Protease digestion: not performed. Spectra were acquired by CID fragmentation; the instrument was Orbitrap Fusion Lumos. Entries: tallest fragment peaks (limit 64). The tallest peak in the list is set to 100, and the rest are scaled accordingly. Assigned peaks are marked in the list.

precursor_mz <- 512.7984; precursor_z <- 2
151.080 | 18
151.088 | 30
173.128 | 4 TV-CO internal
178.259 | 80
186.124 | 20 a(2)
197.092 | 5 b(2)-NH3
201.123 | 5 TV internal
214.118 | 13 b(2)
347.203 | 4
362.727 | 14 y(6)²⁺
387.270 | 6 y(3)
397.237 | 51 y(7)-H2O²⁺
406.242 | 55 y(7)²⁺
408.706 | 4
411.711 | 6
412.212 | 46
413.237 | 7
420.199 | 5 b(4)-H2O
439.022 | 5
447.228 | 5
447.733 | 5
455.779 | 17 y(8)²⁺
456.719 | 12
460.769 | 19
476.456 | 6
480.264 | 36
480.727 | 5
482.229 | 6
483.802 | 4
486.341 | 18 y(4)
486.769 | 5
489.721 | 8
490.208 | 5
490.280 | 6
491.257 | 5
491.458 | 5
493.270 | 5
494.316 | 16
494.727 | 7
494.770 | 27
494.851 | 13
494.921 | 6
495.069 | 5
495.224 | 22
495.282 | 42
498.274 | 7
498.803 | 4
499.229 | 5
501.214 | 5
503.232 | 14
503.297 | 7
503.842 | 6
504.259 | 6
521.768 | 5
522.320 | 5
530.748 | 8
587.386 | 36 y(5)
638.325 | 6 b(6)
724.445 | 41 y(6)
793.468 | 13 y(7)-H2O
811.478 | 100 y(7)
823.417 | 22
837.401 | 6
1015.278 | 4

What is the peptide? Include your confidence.
NVSHTVVLR (0.99)

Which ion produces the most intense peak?
m/z 811.478 corresponds to y(7), i.e. the last 7 residues (SHTVVLR), charge 1+.